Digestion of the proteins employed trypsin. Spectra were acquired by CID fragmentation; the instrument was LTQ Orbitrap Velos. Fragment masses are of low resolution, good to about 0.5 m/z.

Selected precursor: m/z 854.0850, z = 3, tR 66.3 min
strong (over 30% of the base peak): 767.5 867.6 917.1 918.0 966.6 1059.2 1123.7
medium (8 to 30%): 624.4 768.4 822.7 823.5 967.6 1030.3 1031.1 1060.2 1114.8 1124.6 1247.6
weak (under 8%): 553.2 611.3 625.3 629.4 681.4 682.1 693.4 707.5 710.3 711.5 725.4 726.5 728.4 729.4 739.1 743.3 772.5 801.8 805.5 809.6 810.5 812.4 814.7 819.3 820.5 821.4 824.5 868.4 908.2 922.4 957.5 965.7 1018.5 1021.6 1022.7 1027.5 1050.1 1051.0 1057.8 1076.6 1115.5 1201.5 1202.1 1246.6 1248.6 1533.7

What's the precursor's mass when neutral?
2559.233 Da, calculated as (m/z − 1.00728) × 3.

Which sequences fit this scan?
ASGVEGQVVAEGNDGGGGAGR[Label:13C(6)15N(4)]PSLGSEK[Label:13C(6)15N(2)]
Conf.: 99%

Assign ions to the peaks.
624.4 → y14++
629.4 → b7
682.1 → y15++
710.3 → b8-H2O
725.4 → y7
728.4 → b8
739.1 → y16++
767.5 → y17++
867.6 → y19++
917.1 → y20++
966.6 → y21++
1027.5 → b11
1030.3 → y22++
1059.2 → y23++
1076.6 → y11
1114.8 → y24-H2O++
1123.7 → y24++
1247.6 → y14
1248.6 → y14 isotope
1533.7 → y17

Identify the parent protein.
Coiled-coil domain-containing protein 80 (CCDC80, Q76M96), residues 283 to 310.

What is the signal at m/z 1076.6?
m/z 1076.6 is identified as y11, representing the last 11 residues (GAGRPSLGSEK), charge 1+.

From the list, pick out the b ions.
b7, b8 and b11.